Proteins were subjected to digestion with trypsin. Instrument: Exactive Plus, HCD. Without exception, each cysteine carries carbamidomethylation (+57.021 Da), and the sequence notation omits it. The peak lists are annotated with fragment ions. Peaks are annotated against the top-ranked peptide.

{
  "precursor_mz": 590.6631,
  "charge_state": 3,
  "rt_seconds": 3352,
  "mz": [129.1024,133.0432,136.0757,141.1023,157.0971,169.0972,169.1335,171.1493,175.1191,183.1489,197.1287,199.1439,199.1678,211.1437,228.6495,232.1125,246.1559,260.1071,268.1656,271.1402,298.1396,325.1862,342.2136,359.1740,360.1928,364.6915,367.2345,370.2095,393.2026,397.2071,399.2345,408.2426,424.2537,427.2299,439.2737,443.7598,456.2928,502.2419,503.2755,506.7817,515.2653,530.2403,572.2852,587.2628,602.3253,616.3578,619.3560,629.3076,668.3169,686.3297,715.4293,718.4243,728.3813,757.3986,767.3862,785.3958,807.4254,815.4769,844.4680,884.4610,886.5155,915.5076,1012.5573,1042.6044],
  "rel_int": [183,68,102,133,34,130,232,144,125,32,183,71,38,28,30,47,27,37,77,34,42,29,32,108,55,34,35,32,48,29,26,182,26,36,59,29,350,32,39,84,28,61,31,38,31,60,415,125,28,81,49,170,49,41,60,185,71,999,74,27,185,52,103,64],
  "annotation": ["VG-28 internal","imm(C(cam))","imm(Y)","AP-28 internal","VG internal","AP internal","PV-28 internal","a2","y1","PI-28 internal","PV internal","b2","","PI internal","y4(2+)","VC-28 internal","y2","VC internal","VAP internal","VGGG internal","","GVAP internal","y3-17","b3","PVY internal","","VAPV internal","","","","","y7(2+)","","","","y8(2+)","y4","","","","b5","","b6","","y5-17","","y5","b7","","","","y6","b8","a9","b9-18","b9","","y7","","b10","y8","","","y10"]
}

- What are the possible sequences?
  VVCVGGGVGVAPVYPIAR (prob. 99%)